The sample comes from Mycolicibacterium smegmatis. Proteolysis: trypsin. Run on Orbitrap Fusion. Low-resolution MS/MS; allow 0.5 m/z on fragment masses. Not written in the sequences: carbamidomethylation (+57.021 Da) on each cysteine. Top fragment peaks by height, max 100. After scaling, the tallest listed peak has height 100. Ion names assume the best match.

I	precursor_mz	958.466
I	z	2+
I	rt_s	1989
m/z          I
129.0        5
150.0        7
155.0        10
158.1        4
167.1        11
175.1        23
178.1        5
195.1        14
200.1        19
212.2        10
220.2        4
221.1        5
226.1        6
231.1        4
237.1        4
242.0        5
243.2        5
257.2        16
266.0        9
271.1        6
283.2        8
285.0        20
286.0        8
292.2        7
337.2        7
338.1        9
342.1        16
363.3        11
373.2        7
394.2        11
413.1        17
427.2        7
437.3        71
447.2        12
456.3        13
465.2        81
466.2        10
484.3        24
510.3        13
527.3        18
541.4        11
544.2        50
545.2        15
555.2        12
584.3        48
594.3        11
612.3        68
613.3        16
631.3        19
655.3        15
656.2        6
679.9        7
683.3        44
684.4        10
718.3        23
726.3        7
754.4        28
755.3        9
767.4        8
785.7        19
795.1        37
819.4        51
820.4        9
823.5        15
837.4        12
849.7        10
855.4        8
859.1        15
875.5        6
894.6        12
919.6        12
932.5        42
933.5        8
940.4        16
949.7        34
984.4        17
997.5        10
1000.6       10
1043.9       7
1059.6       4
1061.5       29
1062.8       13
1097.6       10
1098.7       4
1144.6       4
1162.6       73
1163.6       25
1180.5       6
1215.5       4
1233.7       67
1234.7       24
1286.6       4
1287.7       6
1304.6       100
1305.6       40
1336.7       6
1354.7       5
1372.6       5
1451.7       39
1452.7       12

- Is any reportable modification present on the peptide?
  Negative.

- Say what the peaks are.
  b(2) = 129.0; y(1)-NH3 = 158.1; y(1) = 175.1; b(3) = 200.1; a(4) = 243.2; b(4) = 271.1; y(3)-NH3 = 373.2; b(6)-H2O or y(4) = 447.2; b(6) = 465.2; b(6)+i = 466.2; y(5)-NH3 = 527.3; y(5) = 544.2; y(5)+i = 545.2; a(7) = 584.3; b(7)-H2O = 594.3; b(7) = 612.3; y(6) = 631.3; a(8) = 655.3; b(8) = 683.3; b(8)+i = 684.4; y(7) = 718.3; b(9) = 754.4; b(9)+i = 755.3; y(15)²⁺ = 795.1; y(8) = 819.4; y(8)+i = 820.4; y(16)²⁺ = 823.5; b(10)-H2O = 837.4; b(10) = 855.4; y(17)²⁺ = 859.1; y(18)²⁺ = 894.6; y(9) = 932.5; y(9)+i = 933.5; prec-H2O²⁺ = 949.7; b(11) = 984.4; y(10) = 1061.5; b(12) = 1097.6; b(12)+i = 1098.7; y(11)-H2O = 1144.6; y(11) = 1162.6; y(11)+i = 1163.6; b(13)-H2O = 1180.5; y(12)-H2O = 1215.5; y(12) = 1233.7; y(12)+i = 1234.7; y(13)-H2O = 1286.6; y(13)-NH3 = 1287.7; y(13) = 1304.6; y(13)+i = 1305.6; b(15)-H2O = 1354.7; b(15) = 1372.6; y(14) = 1451.7; y(14)+i = 1452.7

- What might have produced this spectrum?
  GAAAGHFAATEITSSPGSQR, probability 0.99

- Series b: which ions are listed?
  b2, b3, b4, b6, b7, b8, b9, b10, b11, b12 and b15.